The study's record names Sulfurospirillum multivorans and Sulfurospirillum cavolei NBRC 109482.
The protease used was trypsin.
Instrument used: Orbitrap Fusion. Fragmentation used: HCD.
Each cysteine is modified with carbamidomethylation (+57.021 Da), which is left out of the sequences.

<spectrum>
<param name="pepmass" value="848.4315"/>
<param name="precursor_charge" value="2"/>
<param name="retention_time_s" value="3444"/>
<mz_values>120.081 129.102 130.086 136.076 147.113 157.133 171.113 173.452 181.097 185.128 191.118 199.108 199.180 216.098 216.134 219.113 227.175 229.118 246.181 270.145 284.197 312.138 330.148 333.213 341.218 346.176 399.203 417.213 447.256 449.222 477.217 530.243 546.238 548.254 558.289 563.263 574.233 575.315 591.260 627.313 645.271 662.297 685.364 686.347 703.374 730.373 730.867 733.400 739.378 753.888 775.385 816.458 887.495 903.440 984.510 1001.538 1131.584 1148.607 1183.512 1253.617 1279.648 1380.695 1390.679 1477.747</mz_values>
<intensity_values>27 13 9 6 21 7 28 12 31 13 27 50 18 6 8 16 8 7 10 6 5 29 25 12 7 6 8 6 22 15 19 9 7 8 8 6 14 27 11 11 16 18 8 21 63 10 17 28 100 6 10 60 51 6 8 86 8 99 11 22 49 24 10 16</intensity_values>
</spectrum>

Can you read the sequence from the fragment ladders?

Precursor record: m/z 848.4315 | charge 2+ | neutral mass 1694.848 Da.

The y series goes from the C-terminus, and its starting value is water plus a proton (19.018):
y1 147.113: +128.095 = K
y2 246.181: +99.068 = V
y3 333.213: +87.032 = S
y4 447.256: +114.043 = N
y5 575.315: +128.059 = Q
y6 703.374: +128.059 = Q
y7 816.458: +113.084 = L/I
y8 887.495: +71.037 = A
y9 1001.538: +114.043 = N
y10 1148.607: +147.069 = F
y11 1279.648: +131.041 = M
y12 1380.695: +101.047 = T
y13 1477.747: +97.052 = P
Gap between the last y ion and the whole peptide (MH+): 218.11 = a mass that would fit A + F

b-ion series, N-terminus onward, starting at 1.007 (a proton):
b2 219.113: +218.106 = a mass that would fit A + F
b4 417.213: +198.100 = a mass that would fit P + T
b5 548.254: +131.041 = M

Reading, N- to C-terminus: [gap 218.106]PTMFNALQQNSVK (unresolved stretches are given as masses). Leu and Ile weigh the same, so both are written L.

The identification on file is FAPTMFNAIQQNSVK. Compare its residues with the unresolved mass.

218.106: FA, 218.106 by calculation
Calculated mass 1694.845 Da; observed 1694.848 Da.

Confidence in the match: firm
Interpreted peaks: 120.08 is Imm-F; 129.10 is y1-H2O; 130.09 is y1-NH3; 147.11 is y1; 157.13 is internal AI-CO; 171.11 is internal PT-CO; 181.10 is internal PT-H2O; 185.13 is internal AI; 191.12 is a2; 199.11 is internal PT; 219.11 is b2; 246.18 is y2; 270.15 is internal APT; 312.14 is internal PTM-H2O; 330.15 is internal PTM; 333.21 is y3; 399.20 is b4-H2O; 417.21 is b4; 447.26 is y4; 477.22 is internal PTMF; 530.24 is b5-H2O; 548.25 is b5; 558.29 is y5-NH3; 575.32 is y5; 591.26 is internal PTMFN; 662.30 is internal PTMFNA; 685.36 is y6-H2O; 686.35 is y6-NH3; 703.37 is y6; 730.37 is y13-H2O++; 730.87 is y13-NH3++; 739.38 is y13++; 816.46 is y7; 887.50 is y8; 984.51 is y9-NH3; 1001.54 is y9; 1131.58 is y10-NH3; 1148.61 is y10; 1279.65 is y11; 1380.70 is y12; 1477.75 is y13